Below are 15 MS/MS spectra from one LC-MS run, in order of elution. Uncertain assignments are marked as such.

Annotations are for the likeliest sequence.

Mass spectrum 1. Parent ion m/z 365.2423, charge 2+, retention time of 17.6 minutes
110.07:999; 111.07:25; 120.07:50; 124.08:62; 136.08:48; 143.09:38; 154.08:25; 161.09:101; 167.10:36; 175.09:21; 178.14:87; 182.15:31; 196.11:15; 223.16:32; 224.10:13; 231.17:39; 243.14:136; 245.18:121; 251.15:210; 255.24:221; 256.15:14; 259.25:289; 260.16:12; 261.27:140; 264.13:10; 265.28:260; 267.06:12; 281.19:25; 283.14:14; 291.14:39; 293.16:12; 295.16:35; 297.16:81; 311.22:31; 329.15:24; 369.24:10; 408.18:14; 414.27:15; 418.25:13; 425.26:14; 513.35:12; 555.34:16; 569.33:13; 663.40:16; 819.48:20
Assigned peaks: nothing assigned
Best candidate: unassigned
Precursor neutral mass: 728.470 Da

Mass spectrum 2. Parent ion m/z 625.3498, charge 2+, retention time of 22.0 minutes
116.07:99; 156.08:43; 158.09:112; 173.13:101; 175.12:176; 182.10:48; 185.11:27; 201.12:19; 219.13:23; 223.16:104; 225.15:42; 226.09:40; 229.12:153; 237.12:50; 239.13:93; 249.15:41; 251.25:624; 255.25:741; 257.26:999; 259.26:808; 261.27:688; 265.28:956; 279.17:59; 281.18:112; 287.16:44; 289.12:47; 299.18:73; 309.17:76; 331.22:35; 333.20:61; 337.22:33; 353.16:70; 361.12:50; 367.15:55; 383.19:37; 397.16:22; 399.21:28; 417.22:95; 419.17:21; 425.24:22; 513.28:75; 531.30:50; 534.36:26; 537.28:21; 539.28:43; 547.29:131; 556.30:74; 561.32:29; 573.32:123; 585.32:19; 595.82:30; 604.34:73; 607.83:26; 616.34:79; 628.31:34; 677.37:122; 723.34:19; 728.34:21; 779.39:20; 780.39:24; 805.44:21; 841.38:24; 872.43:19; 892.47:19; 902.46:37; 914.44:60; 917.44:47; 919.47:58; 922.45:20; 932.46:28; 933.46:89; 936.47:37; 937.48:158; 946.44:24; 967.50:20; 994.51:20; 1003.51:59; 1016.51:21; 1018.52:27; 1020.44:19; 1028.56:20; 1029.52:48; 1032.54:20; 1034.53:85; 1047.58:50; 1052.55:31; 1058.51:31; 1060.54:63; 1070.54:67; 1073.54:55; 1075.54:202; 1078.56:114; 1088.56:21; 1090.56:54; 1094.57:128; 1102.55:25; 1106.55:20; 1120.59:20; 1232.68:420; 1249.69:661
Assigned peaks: nothing assigned
Best candidate: no peptide assigned
Precursor neutral mass: 1248.685 Da

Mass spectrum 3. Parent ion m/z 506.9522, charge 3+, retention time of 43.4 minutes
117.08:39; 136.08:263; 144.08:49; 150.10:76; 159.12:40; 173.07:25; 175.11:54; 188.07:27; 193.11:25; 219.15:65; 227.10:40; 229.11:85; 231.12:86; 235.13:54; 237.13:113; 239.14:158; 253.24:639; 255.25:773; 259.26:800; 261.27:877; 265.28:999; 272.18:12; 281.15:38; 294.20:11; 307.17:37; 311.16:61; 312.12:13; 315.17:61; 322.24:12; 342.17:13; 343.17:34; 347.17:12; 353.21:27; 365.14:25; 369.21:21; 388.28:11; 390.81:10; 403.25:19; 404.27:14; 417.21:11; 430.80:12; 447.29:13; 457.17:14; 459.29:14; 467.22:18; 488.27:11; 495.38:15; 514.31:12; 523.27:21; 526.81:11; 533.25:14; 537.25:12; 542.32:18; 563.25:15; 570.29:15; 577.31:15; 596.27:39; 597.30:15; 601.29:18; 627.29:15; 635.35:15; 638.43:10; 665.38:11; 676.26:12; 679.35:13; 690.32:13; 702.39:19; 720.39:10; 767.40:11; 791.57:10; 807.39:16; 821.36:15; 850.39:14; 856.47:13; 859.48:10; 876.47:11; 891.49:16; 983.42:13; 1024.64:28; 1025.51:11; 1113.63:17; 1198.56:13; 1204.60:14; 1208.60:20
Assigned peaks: nothing assigned
Best candidate: no confident match
Precursor neutral mass: 1517.835 Da

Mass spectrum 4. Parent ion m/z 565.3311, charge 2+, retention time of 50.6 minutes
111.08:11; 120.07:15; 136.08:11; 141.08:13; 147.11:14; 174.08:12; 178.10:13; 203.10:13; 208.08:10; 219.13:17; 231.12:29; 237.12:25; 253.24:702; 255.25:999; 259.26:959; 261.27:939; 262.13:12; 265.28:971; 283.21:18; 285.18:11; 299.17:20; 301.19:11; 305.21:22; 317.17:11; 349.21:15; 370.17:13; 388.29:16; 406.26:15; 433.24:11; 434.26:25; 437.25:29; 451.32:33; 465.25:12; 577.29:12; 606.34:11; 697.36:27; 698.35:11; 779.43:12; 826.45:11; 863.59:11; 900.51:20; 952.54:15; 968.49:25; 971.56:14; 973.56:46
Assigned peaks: nothing assigned
Best candidate: none found
Precursor neutral mass: 1128.648 Da

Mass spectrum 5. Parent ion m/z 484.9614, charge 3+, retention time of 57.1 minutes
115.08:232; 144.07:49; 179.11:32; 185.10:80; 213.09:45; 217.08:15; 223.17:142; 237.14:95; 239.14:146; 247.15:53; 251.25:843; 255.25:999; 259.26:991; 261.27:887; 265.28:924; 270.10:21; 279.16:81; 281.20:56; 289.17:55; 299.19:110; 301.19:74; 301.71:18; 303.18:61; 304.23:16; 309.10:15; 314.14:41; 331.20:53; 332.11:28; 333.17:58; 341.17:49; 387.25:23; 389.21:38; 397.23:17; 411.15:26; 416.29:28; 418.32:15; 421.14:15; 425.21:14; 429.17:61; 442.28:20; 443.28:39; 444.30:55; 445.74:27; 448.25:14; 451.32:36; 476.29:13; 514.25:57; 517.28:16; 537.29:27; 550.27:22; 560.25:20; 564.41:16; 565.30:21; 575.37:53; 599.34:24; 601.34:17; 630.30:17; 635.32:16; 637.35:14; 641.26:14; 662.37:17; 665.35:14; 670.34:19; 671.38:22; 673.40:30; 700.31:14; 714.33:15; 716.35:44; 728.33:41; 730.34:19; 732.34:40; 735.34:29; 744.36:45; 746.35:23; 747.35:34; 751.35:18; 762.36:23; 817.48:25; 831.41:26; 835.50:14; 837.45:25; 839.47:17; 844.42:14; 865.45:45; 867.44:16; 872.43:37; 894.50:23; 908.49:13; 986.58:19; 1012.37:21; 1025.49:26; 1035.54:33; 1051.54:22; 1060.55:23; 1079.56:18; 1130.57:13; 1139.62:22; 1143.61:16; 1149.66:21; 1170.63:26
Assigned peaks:
y5²⁺ 448.25
y1 451.32
y2 564.41
b3 673.40
b5-NH3 872.43
Best candidate: [TMTpro]-RPDTDLK[TMTpro]
Reliability: speculative, 25%
Precursor neutral mass: 1451.862 Da

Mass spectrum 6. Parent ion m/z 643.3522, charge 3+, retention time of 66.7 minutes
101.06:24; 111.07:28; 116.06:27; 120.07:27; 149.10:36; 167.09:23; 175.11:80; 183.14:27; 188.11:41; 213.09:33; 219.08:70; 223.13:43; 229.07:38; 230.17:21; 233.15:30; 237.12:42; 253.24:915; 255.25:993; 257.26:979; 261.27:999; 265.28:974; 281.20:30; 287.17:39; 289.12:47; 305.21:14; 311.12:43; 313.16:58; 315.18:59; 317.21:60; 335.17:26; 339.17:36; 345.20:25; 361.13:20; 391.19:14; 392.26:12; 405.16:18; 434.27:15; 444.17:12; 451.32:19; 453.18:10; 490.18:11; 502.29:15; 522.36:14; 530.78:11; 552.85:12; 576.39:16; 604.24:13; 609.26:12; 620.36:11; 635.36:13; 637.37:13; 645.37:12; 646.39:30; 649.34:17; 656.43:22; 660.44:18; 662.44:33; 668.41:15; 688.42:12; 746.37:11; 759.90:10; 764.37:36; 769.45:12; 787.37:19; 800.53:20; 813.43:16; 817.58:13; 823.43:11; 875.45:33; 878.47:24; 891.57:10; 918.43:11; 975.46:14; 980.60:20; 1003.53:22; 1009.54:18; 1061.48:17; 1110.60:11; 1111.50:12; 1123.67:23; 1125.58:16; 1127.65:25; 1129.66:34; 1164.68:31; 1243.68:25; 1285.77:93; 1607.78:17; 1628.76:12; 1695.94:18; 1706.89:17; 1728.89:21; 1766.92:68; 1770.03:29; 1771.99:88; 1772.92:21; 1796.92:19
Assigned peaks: nothing assigned
Best candidate: unidentified
Precursor neutral mass: 1927.035 Da

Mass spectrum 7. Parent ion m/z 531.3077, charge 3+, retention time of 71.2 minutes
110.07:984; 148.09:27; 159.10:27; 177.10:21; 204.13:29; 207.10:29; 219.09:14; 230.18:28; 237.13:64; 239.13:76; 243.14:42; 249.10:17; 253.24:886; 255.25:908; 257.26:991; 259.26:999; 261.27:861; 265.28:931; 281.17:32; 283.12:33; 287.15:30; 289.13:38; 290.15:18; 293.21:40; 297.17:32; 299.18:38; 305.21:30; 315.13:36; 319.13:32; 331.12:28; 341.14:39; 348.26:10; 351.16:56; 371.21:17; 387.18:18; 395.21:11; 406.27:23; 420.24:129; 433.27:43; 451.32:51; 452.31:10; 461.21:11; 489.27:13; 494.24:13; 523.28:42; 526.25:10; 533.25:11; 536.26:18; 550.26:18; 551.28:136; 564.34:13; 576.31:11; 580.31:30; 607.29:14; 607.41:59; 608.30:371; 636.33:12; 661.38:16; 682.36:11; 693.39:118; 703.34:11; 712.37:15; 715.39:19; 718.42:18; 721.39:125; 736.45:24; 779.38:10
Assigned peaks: nothing assigned
Best candidate: unidentified
Precursor neutral mass: 1590.901 Da

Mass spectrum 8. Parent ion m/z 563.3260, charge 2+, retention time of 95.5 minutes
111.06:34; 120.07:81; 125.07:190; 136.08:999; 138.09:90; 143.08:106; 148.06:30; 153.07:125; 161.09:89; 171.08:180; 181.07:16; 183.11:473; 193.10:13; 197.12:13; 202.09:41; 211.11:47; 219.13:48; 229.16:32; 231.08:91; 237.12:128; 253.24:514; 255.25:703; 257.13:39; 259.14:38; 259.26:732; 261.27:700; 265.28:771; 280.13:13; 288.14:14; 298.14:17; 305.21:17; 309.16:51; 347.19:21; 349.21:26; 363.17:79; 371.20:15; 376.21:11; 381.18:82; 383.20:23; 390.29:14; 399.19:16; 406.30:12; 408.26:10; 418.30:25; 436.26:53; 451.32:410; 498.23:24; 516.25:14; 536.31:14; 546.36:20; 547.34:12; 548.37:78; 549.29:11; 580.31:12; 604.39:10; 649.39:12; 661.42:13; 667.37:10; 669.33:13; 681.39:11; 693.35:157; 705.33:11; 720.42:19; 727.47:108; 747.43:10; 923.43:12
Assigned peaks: nothing assigned
Best candidate: not identified
Precursor neutral mass: 1124.637 Da

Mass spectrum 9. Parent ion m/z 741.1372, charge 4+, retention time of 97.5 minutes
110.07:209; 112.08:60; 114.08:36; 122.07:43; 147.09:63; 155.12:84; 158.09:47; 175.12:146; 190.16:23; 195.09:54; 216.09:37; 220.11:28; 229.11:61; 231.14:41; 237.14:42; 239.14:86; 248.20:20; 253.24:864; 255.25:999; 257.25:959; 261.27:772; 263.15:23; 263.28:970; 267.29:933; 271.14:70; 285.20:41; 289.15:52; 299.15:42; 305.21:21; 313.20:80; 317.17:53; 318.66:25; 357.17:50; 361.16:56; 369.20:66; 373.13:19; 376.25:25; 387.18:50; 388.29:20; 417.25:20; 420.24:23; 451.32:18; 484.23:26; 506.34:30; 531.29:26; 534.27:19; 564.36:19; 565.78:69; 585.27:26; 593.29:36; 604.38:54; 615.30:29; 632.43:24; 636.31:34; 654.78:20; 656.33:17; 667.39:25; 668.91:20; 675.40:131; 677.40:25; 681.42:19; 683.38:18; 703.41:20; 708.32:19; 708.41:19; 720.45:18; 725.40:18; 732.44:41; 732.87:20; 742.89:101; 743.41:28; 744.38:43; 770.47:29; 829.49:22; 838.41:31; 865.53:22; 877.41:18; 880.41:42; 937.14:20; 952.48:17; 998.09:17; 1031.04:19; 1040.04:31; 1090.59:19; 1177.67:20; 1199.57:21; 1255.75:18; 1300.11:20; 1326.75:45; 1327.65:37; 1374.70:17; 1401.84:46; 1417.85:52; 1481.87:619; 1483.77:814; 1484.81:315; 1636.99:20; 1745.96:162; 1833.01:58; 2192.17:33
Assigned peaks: nothing assigned
Best candidate: no peptide assigned
Precursor neutral mass: 2960.520 Da

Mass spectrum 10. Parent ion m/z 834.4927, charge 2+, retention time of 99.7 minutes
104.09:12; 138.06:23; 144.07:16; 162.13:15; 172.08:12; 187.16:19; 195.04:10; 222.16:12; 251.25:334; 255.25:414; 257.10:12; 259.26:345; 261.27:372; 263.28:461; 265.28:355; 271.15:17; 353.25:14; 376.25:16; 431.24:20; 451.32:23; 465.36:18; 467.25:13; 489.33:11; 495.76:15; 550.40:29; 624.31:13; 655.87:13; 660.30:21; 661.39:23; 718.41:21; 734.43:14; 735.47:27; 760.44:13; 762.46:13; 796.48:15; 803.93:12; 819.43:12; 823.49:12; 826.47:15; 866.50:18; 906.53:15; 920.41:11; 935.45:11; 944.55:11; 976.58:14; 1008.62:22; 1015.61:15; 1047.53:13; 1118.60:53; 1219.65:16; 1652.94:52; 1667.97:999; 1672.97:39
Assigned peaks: nothing assigned
Best candidate: unidentified
Precursor neutral mass: 1666.971 Da

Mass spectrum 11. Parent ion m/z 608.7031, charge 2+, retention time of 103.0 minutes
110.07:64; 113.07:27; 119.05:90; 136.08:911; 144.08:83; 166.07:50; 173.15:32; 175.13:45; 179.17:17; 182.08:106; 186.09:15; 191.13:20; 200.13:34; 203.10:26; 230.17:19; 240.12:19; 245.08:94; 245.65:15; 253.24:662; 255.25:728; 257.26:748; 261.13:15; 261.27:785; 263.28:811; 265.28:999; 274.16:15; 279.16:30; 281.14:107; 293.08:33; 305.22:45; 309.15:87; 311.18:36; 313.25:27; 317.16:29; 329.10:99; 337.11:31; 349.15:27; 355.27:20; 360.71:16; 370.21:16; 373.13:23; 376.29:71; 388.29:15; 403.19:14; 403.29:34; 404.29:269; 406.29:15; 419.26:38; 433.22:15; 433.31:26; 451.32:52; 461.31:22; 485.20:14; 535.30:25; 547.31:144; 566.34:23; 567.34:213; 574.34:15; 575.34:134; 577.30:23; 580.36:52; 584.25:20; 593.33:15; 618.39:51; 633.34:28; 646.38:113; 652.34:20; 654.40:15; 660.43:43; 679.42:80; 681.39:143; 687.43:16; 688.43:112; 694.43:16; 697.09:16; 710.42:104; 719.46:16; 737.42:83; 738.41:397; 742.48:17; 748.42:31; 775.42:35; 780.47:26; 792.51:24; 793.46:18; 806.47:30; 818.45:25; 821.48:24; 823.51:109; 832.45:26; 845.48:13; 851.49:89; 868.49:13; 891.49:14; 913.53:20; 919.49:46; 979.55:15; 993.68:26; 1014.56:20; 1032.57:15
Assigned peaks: nothing assigned
Best candidate: unidentified
Precursor neutral mass: 1215.392 Da
Some peaks fit a peptide that may have been co-isolated: [TMTpro]-NAGVEGSLIVEK[TMTpro], 3+, precursor 608.70. Ions: y1 451.32, b3 547.31, y2 580.36, y4 792.51, b6 832.45, b7 919.49, b8 1032.57

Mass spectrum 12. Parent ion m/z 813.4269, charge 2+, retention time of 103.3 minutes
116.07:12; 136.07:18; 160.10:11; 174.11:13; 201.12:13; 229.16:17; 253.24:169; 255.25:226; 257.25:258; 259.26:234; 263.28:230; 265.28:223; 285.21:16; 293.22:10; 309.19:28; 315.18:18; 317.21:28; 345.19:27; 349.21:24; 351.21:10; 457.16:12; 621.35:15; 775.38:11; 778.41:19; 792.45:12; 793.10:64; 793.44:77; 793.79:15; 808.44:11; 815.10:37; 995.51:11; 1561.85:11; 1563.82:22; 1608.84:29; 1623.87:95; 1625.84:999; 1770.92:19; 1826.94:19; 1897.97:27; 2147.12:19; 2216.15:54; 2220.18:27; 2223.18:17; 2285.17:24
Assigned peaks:
b5 778.41
precursor 1625.84
Best candidate: [TMTpro]-ASVESLSQDVMR
Reliability: tentative, 50%
Precursor neutral mass: 1624.839 Da

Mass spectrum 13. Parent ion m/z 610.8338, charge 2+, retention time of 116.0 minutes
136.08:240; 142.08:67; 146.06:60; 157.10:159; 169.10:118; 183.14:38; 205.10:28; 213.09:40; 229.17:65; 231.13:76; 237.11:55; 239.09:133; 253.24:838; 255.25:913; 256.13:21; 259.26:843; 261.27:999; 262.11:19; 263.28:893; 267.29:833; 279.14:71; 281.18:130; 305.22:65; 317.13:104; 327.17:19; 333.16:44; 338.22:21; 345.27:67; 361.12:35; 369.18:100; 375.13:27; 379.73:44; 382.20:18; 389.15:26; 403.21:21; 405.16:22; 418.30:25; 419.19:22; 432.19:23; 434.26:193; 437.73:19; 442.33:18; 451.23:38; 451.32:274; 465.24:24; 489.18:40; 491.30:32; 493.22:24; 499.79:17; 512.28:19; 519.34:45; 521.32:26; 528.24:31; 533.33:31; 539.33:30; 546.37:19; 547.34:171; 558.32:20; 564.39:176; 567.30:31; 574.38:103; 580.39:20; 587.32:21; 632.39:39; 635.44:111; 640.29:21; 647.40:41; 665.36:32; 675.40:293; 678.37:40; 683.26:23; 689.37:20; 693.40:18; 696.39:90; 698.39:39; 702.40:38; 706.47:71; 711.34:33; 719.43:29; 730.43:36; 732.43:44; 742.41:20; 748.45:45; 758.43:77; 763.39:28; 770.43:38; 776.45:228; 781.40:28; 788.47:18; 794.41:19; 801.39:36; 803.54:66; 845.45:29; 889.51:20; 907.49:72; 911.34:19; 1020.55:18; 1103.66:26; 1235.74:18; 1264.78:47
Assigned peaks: nothing assigned
Best candidate: no peptide assigned
Precursor neutral mass: 1219.653 Da

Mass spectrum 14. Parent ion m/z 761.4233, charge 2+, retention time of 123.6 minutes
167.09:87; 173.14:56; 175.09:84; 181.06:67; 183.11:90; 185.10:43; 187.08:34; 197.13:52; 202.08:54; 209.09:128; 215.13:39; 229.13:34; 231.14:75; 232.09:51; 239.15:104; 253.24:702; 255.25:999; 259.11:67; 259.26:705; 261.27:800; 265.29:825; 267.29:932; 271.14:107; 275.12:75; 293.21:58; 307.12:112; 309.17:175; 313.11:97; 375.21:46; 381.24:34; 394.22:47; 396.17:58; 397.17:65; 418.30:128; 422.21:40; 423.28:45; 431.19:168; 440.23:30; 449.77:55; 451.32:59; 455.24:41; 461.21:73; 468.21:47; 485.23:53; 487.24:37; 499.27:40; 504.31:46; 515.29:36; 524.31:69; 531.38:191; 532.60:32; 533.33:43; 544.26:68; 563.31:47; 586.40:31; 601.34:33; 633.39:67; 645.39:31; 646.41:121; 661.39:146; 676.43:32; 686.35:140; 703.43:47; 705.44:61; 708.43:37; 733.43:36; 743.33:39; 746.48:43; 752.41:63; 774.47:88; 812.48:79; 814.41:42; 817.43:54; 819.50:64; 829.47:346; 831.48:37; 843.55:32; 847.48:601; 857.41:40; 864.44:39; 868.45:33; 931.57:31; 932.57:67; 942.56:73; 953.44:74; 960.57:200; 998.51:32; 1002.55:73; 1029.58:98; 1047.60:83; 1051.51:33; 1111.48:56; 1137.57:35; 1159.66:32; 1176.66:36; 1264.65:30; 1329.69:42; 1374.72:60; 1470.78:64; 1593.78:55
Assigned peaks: nothing assigned
Best candidate: unknown
Precursor neutral mass: 1520.832 Da

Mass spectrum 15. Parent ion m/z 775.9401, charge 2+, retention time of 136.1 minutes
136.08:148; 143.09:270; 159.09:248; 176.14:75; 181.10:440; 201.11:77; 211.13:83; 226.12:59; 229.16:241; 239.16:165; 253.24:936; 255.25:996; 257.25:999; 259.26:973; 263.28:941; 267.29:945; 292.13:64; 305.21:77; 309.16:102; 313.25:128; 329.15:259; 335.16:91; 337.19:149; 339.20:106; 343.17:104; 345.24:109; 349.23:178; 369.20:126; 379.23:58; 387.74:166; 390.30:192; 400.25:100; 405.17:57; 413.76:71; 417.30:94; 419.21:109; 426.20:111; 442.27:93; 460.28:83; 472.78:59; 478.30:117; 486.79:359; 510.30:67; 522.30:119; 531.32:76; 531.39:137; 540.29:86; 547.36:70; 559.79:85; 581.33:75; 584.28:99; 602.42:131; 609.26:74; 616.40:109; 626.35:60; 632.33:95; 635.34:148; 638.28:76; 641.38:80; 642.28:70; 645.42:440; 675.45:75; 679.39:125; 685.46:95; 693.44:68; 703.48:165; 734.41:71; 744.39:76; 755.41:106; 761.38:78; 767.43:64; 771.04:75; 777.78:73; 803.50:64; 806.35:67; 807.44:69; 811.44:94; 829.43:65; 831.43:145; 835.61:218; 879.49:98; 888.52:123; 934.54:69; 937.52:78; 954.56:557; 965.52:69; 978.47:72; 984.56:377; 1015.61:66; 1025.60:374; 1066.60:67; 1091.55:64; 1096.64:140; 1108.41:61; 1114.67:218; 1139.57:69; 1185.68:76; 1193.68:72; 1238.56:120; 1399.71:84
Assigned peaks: nothing assigned
Best candidate: unknown
Precursor neutral mass: 1549.866 Da

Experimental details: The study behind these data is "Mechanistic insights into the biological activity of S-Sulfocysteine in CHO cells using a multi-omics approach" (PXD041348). Biological source: Cricetulus griseus. Conditions of this sample: run type: fraction series; strain: CHO-K1 GS; material: cells; extract: tryptic peptides, high pH reversed-phase fraction; fraction: fraction 2. The proteins underwent trypsin digestion. The mass spectrometer used for acquisition was timsTOF Pro.